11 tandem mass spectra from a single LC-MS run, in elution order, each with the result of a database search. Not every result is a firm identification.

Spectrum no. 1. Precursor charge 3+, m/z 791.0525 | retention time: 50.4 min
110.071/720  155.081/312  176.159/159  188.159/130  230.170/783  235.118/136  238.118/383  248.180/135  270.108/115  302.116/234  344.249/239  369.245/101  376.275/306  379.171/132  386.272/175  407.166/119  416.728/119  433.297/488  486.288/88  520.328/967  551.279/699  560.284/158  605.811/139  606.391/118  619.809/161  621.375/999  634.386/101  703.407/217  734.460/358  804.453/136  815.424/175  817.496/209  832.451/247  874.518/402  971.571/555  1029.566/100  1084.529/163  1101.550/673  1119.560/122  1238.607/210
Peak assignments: {"y1": 376.275, "y2": 433.297, "y3": 520.328, "y4": 621.375, "y5": 734.460, "b1": 386.272, "b3": 634.386, "y6-CH4SO": 817.496, "y7-CH4SO": 874.518, "y8-CH4SO": 971.571, "b4-H3PO4": 703.407, "b5-H3PO4": 832.451, "b5-H3PO4++": 416.728, "b8-H3PO4": 1101.550, "b8-H3PO4++": 551.279, "b9-H3PO4": 1238.607, "b9-H3PO4++": 619.809, "a3": 606.391, "int. PG": 155.081, "int. HP": 235.118, "int. PGD": 270.108, "int. PGM[Oxidation]": 302.116, "int. PGDH": 407.166, "imm. H": 110.071, "whole tag": 230.170}
Proposed sequence: [TMT6plex]-RTFS[Phospho]EPGDHPGM[Oxidation]LTSGK[TMT6plex], 95%

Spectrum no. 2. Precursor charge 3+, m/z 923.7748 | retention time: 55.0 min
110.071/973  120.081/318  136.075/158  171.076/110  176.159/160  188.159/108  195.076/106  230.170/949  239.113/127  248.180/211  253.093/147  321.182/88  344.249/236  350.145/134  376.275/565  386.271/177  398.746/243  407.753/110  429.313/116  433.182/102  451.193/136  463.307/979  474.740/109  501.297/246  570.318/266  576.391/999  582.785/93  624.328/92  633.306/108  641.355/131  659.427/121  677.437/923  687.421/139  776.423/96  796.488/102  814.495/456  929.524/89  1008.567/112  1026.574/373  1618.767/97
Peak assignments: {"y1": 376.275, "y2": 463.307, "y3": 576.391, "y4": 677.437, "y5": 814.495, "y5++": 407.753, "y6": 929.524, "y7": 1026.574, "b1": 386.271, "b2": 501.297, "y4-H2O": 659.427, "y5-H2O": 796.488, "y5-H2O++": 398.746, "y7-H2O": 1008.567, "b3-H3PO4": 570.318, "b4-H3PO4": 641.355, "b4-H3PO4++": 321.182, "b7-H3PO4++": 474.740, "int. HT": 239.113, "int. DH": 253.093, "int. PDH": 350.145, "int. TPDH": 451.193, "imm. H": 110.071, "imm. F": 120.081, "imm. Y": 136.075, "whole tag": 230.170}
Proposed sequence: [TMT6plex]-RDS[Phospho]AYGSFSTSSSTPDHTLSK[TMT6plex], 90%

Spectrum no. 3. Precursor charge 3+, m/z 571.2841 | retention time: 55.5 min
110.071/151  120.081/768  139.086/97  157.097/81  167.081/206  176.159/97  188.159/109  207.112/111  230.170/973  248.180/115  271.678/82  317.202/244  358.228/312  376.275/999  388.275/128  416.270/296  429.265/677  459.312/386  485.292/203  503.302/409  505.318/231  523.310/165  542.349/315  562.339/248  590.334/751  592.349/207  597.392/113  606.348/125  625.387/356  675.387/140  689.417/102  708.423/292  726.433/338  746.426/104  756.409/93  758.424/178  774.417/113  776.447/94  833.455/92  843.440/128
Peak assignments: {"y1": 376.275, "y2": 523.310, "b1": 317.202, "b2": 416.270, "b3": 503.302, "b4": 590.334, "b6": 774.417, "y2-CH4SO": 459.312, "y3-H3PO4": 606.348, "b3-H2O": 485.292, "b6-H2O": 756.409, "b7-H2O": 843.440, "a2": 388.275, "a4": 562.339, "a6": 746.426, "imm. F": 120.081, "whole tag": 230.170}
Proposed sequence: [TMT6plex]-SVSSPSSFT[Phospho]M[Oxidation]K[TMT6plex], 80% or [TMT6plex]-SVSSPSS[Phospho]FTM[Oxidation]K[TMT6plex], 15%

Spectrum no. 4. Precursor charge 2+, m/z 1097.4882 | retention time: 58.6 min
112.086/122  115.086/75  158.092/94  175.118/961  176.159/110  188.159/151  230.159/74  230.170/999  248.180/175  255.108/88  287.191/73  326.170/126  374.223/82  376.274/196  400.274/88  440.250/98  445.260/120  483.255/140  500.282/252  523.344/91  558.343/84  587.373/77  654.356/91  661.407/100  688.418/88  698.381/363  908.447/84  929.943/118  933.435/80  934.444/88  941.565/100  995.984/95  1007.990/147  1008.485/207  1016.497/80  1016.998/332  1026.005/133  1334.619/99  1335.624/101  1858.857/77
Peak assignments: {"y1": 175.118, "y4": 500.282, "y6": 698.381, "y1-NH3": 158.092, "y4-NH3": 483.255, "int. PLD": 326.170, "imm. R-NH3": 112.086, "whole tag": 230.170}
Proposed sequence: [TMT6plex]-M[Oxidation]SC[Carbamidomethyl]FSRPSMS[Phospho]PTPLDR, 45% or [TMT6plex]-M[Oxidation]SC[Carbamidomethyl]FSRPS[Phospho]MSPTPLDR, 5% or [TMT6plex]-M[Oxidation]SC[Carbamidomethyl]FS[Phospho]RPSMSPTPLDR, 5%

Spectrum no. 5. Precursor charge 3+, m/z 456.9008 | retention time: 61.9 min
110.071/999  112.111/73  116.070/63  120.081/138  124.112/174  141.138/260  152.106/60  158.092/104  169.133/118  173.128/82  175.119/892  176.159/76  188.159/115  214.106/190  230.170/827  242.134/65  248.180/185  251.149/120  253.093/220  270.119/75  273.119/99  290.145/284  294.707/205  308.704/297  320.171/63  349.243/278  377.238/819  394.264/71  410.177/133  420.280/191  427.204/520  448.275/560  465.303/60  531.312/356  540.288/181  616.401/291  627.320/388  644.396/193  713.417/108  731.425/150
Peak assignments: {"y1": 175.119, "y2": 290.145, "y3": 427.204, "y3++": 214.106, "y4": 540.288, "y5": 627.320, "b1": 377.238, "b2": 448.275, "y1-NH3": 158.092, "y2-NH3": 273.119, "y3-NH3": 410.177, "b3-H3PO4": 531.312, "b4-H3PO4": 644.396, "b5-H3PO4": 731.425, "a1": 349.243, "a2": 420.280, "int. LH": 251.149, "int. HD": 253.093, "imm. H": 110.071, "imm. F": 120.081, "whole tag": 230.170}
Proposed sequence: [TMT6plex]-FAT[Phospho]LSLHDR, 99%

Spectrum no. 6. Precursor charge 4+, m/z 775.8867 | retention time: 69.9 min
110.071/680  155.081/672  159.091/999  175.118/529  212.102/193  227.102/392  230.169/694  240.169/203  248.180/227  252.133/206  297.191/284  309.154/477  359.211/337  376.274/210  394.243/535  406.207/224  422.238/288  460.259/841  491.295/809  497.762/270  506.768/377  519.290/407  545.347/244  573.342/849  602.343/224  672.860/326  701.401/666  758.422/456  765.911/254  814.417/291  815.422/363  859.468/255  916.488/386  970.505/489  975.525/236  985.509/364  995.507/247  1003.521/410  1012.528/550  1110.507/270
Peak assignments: {"y1": 175.118, "y9": 1110.507, "b1": 359.211, "b2": 460.259, "b3": 573.342, "b4": 701.401, "b5": 758.422, "b6": 859.468, "b7": 916.488, "b8": 1003.521, "y9-H3PO4": 1012.528, "y9-H3PO4++": 506.768, "y15-H3PO4++": 765.911, "b8-H2O": 985.509, "a3": 545.347, "a8": 975.525, "int. GP": 155.081, "int. GPG": 212.102, "int. PE": 227.102, "int. PPG": 252.133, "int. PGPG": 309.154, "int. PPGPG": 406.207, "int. PGPGI": 422.238, "int. PPGPGI": 519.290, "imm. W": 159.091, "whole tag": 230.169}
Proposed sequence: [TMT6plex]-ETIQGTGSWGPEPPGPGIPPAYS[Phospho]SPRR, 65% or [TMT6plex]-ETIQGTGSWGPEPPGPGIPPAYSS[Phospho]PRR, 25%

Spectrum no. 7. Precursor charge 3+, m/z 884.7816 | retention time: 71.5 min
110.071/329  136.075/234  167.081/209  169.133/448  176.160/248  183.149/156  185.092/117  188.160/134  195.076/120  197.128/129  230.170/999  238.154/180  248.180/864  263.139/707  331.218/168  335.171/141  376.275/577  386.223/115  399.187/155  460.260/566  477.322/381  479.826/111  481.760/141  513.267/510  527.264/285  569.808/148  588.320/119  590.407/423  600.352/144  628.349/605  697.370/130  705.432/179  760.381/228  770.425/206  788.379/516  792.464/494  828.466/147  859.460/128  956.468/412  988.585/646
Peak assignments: {"y1": 376.275, "y2": 477.322, "y3": 590.407, "y4": 705.432, "y5": 792.464, "y7": 988.585, "b1": 331.218, "b2": 460.260, "b4": 628.349, "b5": 788.379, "b7-H3PO4": 956.468, "a4": 600.352, "a5": 760.381, "int. PVSD": 399.187, "whole tag": 230.170}
Proposed sequence: [TMT6plex]-TEPAC[Carbamidomethyl]VS[Phospho]PIQNSAPVSDLTK[TMT6plex], 99%

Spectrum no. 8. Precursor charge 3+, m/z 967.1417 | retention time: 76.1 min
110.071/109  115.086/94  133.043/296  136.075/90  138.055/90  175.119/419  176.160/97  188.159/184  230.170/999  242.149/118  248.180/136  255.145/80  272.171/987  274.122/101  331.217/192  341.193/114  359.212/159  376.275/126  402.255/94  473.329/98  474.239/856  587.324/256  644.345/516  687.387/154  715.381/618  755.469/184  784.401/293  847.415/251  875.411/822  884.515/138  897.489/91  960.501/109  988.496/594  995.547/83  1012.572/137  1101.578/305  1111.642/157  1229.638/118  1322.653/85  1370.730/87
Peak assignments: {"y1": 175.119, "y2": 272.171, "b1": 359.212, "b2": 474.239, "b3": 587.324, "b4": 644.345, "b5": 715.381, "b6": 875.411, "b7": 988.496, "b8": 1101.578, "b9": 1229.638, "y2-NH3": 255.145, "y3-H3PO4": 341.193, "y5-H3PO4": 755.469, "y6-H3PO4": 884.515, "y7-H3PO4": 1012.572, "y8-H3PO4": 1111.642, "y10-H3PO4": 1370.730, "a1": 331.217, "a5": 687.387, "a6": 847.415, "a7": 960.501, "int. LQ": 242.149, "int. C[Carbamidomethyl]L": 274.122, "imm. C(cam)": 133.043, "whole tag": 230.170}
Proposed sequence: [TMT6plex]-EDLGAC[Carbamidomethyl]LLQSDC[Carbamidomethyl]VVQEGK[TMT6plex]S[Phospho]PR, 99%

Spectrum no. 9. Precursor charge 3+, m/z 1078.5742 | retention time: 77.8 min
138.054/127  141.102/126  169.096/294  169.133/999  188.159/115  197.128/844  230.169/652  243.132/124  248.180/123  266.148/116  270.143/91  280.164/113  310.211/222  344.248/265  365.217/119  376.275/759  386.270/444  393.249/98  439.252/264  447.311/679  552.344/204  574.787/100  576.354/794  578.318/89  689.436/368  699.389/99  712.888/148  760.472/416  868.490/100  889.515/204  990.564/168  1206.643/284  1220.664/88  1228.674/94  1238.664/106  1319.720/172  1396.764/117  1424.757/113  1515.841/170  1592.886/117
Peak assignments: {"y1": 376.275, "y2": 447.311, "y3": 576.354, "y4": 689.436, "y5": 760.472, "y6": 889.515, "y7": 990.564, "y9": 1206.643, "y10": 1319.720, "y12": 1515.841, "b1": 386.270, "y3-NH3++": 280.164, "b3-H3PO4": 552.344, "b8-H2O++": 574.787, "b9-H3PO4++": 578.318, "b12-H3PO4": 1424.757, "b12-H3PO4++": 712.888, "int. PA-CO": 141.102, "int. PA": 169.096, "int. PV-CO": 169.133, "int. PV": 197.128, "int. IE": 243.132, "int. PAP": 266.148, "int. TPA": 270.143, "int. PVI": 310.211, "int. PAPV": 365.217, "int. PVPV": 393.249, "int. PVIE": 439.252, "whole tag": 230.169}
Proposed sequence: [TMT6plex]-RPS[Phospho]TSQTVSTPAPVPVIESTEAIEAK[TMT6plex], 30% or [TMT6plex]-RPSTSQTVS[Phospho]TPAPVPVIESTEAIEAK[TMT6plex], 25% or [TMT6plex]-RPSTSQT[Phospho]VSTPAPVPVIESTEAIEAK[TMT6plex], 15% or [TMT6plex]-RPSTS[Phospho]QTVSTPAPVPVIESTEAIEAK[TMT6plex], 10%

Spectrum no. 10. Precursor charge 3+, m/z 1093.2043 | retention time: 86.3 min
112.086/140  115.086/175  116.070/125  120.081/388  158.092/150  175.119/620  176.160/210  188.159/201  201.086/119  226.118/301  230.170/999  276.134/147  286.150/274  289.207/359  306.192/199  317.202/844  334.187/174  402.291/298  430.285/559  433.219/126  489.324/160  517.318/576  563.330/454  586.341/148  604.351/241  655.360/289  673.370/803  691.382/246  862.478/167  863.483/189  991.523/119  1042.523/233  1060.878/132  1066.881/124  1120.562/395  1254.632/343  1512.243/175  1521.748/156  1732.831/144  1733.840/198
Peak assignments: {"y1": 175.119, "y4": 563.330, "y7": 862.478, "y8": 991.523, "y9": 1120.562, "y15": 1732.831, "b1": 317.202, "b2": 430.285, "b3": 517.318, "b4": 604.351, "y1-NH3": 158.092, "y2-NH3": 286.150, "y3-NH3": 433.219, "b4-H2O": 586.341, "b5-H3PO4": 673.370, "a1": 289.207, "a2": 402.291, "a3": 489.324, "int. AE": 201.086, "int. PQ": 226.118, "int. FQ": 276.134, "imm. R-NH3": 112.086, "imm. F": 120.081, "whole tag": 230.170, "y15 isotope": 1733.840}
Proposed sequence: [TMT6plex]-SLSSS[Phospho]PQAQPPRPAELSDEEVAELFQR, 65% or [TMT6plex]-SLSSSPQAQPPRPAELS[Phospho]DEEVAELFQR, 20%

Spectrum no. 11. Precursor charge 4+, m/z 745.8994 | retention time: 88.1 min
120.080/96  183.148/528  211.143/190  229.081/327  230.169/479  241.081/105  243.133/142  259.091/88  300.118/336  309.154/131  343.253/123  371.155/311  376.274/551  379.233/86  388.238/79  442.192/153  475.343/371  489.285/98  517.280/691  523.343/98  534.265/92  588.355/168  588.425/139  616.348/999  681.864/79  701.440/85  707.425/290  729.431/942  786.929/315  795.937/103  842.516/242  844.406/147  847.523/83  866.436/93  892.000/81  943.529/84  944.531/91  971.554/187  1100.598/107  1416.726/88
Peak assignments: {"y1": 376.274, "y2": 523.343, "y4": 707.425, "b2": 388.238, "b3": 517.280, "b4": 616.348, "b5": 729.431, "b6": 842.516, "b7": 971.554, "b8": 1100.598, "y10-H3PO4++": 681.864, "y12-H3PO4++": 786.929, "y14-H3PO4++": 892.000, "a3": 489.285, "a4": 588.355, "a5": 701.440, "int. PL-CO": 183.148, "int. PL": 211.143, "int. EE-H2O": 241.081, "int. LE": 243.133, "int. EE": 259.091, "imm. F": 120.080, "whole tag": 230.169}
Proposed sequence: [TMT6plex]-GTEVLLEEPLPLETARES[Phospho]PSFK[TMT6plex], 80% or [TMT6plex]-GTEVLLEEPLPLET[Phospho]ARESPSFK[TMT6plex], 20%

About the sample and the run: Sample origin: Homo sapiens. Experimental condition: strain: KKU-100; material: biliary tract cancer cells; extract: IMAC phosphopeptide enrichment. Protein digestion was performed with trypsin. Measurements were performed with Q Exactive as the instrument.